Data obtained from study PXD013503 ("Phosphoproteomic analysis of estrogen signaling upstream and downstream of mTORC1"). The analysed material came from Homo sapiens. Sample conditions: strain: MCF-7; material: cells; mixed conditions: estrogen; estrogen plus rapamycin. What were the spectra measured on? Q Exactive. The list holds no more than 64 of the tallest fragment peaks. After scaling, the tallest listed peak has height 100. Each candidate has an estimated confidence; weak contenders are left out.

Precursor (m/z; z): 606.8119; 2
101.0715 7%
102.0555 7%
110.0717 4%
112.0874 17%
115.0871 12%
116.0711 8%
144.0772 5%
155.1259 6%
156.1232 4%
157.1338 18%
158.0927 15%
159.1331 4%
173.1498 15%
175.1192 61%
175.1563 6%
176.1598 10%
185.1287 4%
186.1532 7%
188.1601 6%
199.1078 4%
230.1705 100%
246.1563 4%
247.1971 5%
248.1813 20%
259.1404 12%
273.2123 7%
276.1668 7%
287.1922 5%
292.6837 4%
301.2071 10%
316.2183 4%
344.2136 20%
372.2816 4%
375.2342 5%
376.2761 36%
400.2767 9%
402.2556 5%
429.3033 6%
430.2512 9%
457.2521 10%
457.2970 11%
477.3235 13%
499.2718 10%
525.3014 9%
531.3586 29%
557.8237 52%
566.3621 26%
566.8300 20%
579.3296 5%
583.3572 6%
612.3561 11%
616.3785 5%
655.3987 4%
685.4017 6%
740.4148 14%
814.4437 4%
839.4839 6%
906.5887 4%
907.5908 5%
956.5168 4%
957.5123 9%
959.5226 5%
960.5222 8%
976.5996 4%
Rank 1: [+229.1629]-AES[+79.9663]LQVTR, 99%
Formula: C45[13C]4H87N13[15N]O19P
Calculated monoisotopic mass: 1211.6114 Da
Error: -1.8 ppm
Intensity explained: 48%
Source protein: Vesicle-fusing ATPase (NSF, P46459)
Position in protein: 470-477
Taxon: Homo sapiens
Precursor neutral mass: 1211.609 Da
Order not fixed by the main ion series: L4-Q5
Peak labels:
101.0715  imm Q
102.0555  imm E
112.0874  imm R-17
158.0927  y1-17
175.1192  y1
230.1705  intact tag
259.1404  y2-17
273.2123  a1
276.1668  y2
301.2071  b1
375.2342  y3
402.2556  a2
430.2512  b2
499.2718  b3-98
557.8237  precursor-98(2+)
612.3561  b4-98
616.3785  y5
685.4017  y6-98
740.4148  b5-98
814.4437  y7-98
839.4839  b6-98